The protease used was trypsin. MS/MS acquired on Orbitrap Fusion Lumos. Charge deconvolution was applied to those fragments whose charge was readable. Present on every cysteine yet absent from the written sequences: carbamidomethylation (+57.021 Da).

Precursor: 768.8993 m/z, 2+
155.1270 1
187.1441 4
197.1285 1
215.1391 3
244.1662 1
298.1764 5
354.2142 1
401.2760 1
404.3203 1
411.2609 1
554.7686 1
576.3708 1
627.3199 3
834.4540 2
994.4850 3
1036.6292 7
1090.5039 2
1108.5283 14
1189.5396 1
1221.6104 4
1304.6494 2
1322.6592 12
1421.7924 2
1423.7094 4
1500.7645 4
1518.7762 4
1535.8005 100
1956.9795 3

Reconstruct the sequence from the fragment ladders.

Precursor neutral mass is 1535.784 Da (m/z 768.8993, charge state 2+).

y ions: C-terminus first, starting mass water plus a proton (19.018):
y1 155.1270: +136.1092 = K(+8.01)
y(n) 404.3203: +249.1933 = an unassigned stretch
y(n) 576.3708: +172.0505 = possibly D + G
y(n) 834.4540: +258.0832 = maybe E + E
y(n) 994.4850: +160.0310 = C(+57.02)
y(n) 1108.5283: +114.0433 = N
y(n) 1221.6104: +113.0821 = L/I
y(n) 1322.6592: +101.0488 = T
y(n) 1423.7094: +101.0502 = T
From the last y ion to the whole peptide (MH+): 113.08 = L/I

So far the sequence reads LTTLNC<258.0832><172.0505><249.1933>K(+8), with masses in place of the unread parts. L stands for leucine or isoleucine, which have the same mass.

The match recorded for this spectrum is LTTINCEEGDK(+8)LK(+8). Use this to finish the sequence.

Gap 258.0832 -> EE (258.085)
Gap 172.0505 -> GD (172.048)
Gap 249.1933 -> K(+8)L (249.193)
Total: 1535.784 Da calculated, 1535.784 Da from the precursor.

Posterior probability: 99%
Peak identities:
155.1270,y1
187.1441,a2
197.1285,b2-H2O
215.1391,b2
298.1764,b3-H2O
404.3203,y3
411.2609,b4-H2O
554.7686,y9 2+
576.3708,y5
834.4540,y7
994.4850,y8
1108.5283,y9
1221.6104,y10
1304.6494,y11-H2O
1322.6592,y11
1423.7094,y12